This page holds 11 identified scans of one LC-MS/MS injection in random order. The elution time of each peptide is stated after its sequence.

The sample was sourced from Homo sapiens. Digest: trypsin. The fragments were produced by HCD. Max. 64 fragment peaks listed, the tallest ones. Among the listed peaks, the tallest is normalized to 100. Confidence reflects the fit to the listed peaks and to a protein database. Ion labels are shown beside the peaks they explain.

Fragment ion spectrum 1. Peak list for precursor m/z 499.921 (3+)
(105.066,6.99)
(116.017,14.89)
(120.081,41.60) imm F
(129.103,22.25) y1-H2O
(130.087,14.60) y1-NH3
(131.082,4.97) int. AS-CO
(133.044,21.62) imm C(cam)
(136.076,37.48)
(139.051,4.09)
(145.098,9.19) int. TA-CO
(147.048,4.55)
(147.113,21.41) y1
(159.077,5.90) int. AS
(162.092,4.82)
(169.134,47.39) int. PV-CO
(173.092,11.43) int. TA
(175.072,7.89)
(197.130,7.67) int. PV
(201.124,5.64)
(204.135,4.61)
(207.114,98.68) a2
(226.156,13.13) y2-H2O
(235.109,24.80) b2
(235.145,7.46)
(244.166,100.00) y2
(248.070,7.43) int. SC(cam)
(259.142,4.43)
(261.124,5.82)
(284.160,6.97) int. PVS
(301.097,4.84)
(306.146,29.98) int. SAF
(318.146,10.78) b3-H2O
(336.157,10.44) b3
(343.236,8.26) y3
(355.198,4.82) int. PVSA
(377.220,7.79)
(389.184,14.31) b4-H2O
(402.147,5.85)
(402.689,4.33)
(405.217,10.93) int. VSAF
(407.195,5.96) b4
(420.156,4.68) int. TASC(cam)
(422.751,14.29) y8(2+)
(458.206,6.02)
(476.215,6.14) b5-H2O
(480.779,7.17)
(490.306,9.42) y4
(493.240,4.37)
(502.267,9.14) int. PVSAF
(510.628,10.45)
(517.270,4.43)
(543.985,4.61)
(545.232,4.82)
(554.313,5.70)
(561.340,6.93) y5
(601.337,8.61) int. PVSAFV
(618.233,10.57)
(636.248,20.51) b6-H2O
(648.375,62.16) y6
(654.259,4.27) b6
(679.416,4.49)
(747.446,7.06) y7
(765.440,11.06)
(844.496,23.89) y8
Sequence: SFTASC(cam)PVSAFVPK, 0.99
Eluted at 142.6 min

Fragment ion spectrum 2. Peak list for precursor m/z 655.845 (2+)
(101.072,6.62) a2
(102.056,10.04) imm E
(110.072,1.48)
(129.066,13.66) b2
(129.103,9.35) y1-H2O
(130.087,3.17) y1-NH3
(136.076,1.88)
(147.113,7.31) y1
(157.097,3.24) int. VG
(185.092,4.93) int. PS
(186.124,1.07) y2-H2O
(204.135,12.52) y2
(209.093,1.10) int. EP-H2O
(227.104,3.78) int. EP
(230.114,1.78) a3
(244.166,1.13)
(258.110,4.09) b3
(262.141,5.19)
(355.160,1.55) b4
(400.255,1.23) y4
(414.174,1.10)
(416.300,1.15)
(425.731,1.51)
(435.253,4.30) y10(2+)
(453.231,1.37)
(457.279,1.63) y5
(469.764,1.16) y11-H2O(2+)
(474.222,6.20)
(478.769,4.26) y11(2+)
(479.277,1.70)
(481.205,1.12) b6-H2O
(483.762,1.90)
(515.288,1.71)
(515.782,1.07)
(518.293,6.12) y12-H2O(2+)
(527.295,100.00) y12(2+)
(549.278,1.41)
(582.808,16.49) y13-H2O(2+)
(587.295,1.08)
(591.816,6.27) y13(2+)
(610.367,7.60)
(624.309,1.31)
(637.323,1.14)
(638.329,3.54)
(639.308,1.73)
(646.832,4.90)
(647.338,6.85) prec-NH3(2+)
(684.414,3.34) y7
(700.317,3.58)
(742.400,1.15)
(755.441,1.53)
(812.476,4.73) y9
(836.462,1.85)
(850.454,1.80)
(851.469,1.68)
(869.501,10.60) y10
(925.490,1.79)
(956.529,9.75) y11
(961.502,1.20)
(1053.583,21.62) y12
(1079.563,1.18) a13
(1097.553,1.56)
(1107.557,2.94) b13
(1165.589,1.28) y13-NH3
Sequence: GAEPSGGAARGPVGK, 0.99
Eluted at 34.6 min

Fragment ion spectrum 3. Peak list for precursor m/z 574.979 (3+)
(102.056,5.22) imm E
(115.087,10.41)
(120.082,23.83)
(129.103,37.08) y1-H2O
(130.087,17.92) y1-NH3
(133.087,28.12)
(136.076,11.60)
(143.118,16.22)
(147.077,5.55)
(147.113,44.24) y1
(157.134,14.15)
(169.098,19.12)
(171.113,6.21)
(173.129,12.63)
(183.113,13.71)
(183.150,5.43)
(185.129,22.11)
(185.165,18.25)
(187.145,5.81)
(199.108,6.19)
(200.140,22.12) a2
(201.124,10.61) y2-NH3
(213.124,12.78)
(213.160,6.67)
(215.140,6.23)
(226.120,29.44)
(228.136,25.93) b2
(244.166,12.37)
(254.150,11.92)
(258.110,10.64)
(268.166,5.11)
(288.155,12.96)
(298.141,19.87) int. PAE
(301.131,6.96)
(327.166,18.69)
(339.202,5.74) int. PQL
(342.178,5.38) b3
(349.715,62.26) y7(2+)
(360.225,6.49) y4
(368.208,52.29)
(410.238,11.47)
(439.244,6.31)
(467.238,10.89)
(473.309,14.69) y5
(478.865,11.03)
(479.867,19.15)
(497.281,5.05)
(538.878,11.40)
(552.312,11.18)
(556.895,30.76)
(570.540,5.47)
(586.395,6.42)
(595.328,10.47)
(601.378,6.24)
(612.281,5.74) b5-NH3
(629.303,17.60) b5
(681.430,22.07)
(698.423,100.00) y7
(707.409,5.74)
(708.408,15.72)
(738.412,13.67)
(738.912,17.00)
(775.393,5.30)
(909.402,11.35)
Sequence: NLNWTPAEVPQLAAAK, 0.99
Eluted at 163.1 min

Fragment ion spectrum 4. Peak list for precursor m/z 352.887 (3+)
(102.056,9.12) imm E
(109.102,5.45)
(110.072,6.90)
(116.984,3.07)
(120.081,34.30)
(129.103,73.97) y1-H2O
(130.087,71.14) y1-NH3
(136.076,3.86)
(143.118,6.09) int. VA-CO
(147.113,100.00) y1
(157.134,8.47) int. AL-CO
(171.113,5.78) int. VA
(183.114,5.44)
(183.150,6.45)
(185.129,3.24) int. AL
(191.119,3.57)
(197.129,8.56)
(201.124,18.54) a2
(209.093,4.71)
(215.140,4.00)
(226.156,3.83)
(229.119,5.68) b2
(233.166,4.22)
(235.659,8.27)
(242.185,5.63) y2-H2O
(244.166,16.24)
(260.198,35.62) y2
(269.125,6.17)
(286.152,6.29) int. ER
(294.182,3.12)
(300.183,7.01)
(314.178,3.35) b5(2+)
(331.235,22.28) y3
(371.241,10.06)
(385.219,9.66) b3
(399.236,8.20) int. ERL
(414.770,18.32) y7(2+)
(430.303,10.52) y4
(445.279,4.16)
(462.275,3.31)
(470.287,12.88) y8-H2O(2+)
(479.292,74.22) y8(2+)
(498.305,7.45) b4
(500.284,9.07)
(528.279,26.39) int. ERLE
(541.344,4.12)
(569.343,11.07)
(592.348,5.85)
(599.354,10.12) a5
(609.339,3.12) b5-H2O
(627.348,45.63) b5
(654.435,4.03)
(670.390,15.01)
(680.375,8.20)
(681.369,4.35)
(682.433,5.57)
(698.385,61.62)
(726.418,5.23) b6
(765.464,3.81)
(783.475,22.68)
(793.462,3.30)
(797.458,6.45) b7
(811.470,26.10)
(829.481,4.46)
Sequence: VERLEVALK, 0.99
Eluted at 76.4 min

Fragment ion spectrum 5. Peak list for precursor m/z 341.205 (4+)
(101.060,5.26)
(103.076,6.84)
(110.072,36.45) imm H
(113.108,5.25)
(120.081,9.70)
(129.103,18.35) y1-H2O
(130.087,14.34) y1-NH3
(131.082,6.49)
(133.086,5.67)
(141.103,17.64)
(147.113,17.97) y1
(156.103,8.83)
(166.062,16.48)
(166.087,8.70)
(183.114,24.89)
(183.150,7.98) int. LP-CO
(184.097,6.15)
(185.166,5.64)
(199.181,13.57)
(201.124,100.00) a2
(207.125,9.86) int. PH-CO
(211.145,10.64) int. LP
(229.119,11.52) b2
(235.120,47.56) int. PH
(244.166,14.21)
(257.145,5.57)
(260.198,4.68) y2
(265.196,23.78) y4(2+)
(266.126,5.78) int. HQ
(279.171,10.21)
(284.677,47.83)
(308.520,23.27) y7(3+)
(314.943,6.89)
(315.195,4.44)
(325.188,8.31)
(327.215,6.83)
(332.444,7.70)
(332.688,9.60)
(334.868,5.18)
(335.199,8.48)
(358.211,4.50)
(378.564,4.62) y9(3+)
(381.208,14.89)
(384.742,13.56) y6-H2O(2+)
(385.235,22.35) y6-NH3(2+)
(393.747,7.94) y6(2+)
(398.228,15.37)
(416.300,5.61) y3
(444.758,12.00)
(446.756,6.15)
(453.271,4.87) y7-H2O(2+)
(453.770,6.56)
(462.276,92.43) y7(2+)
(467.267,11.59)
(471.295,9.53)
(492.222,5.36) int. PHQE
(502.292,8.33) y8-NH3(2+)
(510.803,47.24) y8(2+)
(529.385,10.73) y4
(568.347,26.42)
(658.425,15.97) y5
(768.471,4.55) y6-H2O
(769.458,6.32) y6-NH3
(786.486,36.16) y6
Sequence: DLLPHQELRIK, 0.99
Eluted at 104.0 min

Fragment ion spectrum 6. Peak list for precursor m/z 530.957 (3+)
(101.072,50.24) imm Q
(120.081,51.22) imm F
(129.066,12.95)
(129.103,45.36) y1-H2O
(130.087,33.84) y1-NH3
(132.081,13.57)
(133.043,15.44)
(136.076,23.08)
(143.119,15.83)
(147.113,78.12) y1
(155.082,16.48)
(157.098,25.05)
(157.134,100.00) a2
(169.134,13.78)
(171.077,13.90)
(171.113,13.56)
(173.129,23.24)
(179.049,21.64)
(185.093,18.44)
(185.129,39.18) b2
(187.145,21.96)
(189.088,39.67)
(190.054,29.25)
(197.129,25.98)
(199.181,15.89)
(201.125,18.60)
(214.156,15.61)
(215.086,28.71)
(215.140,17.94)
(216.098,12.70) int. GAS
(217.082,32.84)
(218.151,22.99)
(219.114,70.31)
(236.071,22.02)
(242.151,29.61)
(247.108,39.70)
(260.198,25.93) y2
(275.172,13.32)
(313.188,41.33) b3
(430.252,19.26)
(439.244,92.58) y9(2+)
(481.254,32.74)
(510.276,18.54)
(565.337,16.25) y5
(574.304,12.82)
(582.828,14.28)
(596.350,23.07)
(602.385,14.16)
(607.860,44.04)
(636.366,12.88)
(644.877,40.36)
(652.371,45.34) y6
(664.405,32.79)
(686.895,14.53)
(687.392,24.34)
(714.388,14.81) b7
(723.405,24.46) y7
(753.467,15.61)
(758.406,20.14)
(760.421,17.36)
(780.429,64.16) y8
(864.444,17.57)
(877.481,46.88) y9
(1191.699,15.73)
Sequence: ALQLSNSPGASSAFLK, 0.99
Eluted at 127.5 min

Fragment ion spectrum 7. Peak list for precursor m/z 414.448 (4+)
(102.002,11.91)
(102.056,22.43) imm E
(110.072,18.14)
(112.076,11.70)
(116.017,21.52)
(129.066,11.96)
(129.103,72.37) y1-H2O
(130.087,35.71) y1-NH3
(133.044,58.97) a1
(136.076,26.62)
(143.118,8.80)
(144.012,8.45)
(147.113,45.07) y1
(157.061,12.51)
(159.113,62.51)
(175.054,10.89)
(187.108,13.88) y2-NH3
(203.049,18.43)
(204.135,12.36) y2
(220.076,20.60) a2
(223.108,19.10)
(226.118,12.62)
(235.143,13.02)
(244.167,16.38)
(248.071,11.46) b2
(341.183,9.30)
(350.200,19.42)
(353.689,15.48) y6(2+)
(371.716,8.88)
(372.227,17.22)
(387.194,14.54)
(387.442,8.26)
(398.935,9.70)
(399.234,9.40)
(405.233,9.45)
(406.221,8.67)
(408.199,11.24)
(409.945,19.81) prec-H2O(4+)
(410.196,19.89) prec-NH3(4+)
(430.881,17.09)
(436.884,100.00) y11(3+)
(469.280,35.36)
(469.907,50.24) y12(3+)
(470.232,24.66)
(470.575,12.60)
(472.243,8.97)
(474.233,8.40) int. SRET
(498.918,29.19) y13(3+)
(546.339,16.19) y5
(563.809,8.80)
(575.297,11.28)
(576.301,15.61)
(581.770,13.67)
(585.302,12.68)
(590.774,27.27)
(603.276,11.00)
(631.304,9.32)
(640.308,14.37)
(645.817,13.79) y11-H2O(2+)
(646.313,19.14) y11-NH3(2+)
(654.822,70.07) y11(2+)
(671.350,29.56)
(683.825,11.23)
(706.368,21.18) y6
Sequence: C(cam)SVSRETEC(cam)SRVGK, 0.99
Eluted at 33.9 min

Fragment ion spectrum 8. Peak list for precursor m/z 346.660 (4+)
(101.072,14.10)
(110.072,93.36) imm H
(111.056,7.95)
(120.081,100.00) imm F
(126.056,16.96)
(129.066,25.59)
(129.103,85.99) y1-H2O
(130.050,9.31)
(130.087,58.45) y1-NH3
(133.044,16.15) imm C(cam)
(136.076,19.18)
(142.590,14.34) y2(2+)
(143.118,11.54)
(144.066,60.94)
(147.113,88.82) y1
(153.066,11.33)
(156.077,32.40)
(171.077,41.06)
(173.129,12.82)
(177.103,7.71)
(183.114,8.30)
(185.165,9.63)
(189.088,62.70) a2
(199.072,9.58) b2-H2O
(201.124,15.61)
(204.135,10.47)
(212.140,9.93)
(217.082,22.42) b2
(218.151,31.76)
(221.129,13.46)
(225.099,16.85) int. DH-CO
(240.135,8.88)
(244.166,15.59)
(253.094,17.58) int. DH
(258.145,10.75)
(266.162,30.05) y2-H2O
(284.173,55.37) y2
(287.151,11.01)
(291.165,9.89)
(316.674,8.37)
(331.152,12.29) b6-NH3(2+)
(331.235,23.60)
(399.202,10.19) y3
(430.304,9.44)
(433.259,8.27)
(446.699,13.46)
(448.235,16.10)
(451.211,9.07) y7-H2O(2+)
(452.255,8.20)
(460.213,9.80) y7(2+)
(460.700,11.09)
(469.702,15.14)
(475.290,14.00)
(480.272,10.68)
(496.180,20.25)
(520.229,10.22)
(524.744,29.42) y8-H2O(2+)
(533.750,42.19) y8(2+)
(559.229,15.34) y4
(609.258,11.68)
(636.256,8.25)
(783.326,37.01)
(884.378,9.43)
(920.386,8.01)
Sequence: TDTFRGFC(cam)DHK, 0.99
Eluted at 57.2 min

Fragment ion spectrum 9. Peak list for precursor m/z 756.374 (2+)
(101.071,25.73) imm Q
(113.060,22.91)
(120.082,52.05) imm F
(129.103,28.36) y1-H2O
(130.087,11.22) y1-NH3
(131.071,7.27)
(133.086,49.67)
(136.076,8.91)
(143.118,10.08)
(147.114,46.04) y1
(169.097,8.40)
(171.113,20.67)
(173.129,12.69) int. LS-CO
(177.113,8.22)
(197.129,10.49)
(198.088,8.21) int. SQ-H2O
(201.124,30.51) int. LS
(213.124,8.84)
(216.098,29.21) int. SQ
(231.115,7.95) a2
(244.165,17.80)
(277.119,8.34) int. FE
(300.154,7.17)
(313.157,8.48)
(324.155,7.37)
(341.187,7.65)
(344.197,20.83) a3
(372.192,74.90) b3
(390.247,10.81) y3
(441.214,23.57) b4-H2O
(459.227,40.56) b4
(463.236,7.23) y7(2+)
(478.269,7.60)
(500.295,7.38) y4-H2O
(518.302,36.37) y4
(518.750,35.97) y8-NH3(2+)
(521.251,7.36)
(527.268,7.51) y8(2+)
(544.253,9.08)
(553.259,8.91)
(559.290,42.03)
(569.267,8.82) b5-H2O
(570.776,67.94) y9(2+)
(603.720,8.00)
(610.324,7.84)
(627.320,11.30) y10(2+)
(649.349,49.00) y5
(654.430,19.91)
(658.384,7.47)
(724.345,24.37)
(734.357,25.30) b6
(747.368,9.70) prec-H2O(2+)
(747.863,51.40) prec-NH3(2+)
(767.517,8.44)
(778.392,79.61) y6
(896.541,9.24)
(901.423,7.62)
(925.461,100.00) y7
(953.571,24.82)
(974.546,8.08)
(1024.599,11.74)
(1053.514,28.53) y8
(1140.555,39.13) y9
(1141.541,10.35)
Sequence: (pyro)-QFLSQFEMQSRK, 0.99
Eluted at 151.5 min

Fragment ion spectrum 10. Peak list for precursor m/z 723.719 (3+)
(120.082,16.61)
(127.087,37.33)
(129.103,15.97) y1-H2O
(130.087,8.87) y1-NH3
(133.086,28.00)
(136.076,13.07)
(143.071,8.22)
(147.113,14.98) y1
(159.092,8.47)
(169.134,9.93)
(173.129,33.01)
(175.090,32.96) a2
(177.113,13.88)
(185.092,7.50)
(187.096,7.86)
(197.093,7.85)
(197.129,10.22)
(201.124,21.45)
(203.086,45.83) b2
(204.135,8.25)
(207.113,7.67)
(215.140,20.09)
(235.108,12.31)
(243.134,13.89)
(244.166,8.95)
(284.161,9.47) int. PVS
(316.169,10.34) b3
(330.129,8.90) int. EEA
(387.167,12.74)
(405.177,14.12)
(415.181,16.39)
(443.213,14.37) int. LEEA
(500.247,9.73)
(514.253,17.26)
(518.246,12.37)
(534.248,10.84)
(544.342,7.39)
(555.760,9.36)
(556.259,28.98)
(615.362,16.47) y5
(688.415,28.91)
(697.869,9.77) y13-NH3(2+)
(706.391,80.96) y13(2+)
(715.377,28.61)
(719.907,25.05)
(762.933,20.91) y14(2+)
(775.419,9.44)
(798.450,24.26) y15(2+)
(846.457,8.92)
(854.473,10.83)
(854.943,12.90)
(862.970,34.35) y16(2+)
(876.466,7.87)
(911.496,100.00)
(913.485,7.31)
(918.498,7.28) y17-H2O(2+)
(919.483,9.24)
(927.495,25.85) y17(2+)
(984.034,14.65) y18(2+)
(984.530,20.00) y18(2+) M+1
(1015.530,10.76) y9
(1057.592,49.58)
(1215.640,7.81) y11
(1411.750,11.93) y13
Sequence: AMLEEALPVSLSQGQPSRQK, 0.99
Eluted at 135.4 min

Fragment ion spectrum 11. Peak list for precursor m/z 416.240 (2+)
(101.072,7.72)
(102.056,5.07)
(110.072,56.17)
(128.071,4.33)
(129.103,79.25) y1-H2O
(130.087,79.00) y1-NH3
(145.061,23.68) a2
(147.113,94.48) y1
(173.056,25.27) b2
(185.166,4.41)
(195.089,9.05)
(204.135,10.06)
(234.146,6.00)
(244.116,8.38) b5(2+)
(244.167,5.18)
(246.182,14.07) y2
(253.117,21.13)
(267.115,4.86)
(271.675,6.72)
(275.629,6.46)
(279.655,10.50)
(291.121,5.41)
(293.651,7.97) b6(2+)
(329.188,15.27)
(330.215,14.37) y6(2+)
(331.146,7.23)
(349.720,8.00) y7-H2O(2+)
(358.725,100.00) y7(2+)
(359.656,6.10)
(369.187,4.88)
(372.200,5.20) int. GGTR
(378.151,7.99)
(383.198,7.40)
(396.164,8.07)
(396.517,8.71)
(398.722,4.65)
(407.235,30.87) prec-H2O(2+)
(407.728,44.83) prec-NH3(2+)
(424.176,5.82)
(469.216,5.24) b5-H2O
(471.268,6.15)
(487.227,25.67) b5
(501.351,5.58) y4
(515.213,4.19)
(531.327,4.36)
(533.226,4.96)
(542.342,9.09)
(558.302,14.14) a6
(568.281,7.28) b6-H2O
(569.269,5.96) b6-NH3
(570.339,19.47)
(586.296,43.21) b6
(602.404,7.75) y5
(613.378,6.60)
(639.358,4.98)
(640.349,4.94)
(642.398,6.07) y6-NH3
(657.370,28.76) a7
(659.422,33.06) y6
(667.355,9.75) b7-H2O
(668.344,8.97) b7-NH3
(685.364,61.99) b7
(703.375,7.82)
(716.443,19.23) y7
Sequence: N(deam)GGTRVVK, 0.99
Eluted at 19.4 min